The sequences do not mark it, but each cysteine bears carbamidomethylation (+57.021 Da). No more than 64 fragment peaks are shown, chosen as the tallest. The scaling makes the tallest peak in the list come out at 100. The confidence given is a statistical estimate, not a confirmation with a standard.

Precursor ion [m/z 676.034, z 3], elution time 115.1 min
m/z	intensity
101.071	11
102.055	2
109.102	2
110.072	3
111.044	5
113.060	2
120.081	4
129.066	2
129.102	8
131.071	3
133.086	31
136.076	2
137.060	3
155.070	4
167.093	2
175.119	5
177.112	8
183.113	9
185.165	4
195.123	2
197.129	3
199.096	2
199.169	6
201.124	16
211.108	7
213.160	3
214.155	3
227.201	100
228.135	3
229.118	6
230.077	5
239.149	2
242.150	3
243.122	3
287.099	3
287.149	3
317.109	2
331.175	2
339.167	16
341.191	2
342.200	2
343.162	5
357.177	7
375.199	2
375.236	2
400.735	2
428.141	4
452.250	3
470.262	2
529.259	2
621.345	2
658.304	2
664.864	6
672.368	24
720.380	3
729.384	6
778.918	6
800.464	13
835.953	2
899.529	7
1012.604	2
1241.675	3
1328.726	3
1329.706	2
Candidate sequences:
1. EVQLVETEGDLVKPGGSLR - fairly confident
Mods: none
Chemical formula: C87H148N24O31
Intensity explained: 25%
Bond coverage: 7 of 18
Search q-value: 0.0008
Neutral mass: 2025.080 Da
Peak assignments: 101.071 is Q immonium; 102.055 is a(1); 175.119 is y(1); 201.124 is a(2); 211.108 is b(2)-H2O; 229.118 is b(2); 339.167 is b(3)-H2O; 342.200 is int(LVE); 357.177 is b(3); 375.236 is y(3); 452.250 is b(4)-H2O; 470.262 is b(4); 664.864 is y(13)^2; 720.380 is y(14)-H2O^2; 729.384 is y(14)^2; 778.918 is y(15)^2; 1328.726 is y(13)

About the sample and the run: Species of origin: Canis lupus familiaris. The sample: material: serum; extract: SCX elution 100 mM NH4HCO3. Digestion: trypsin. For these measurements the instrument was Q Exactive.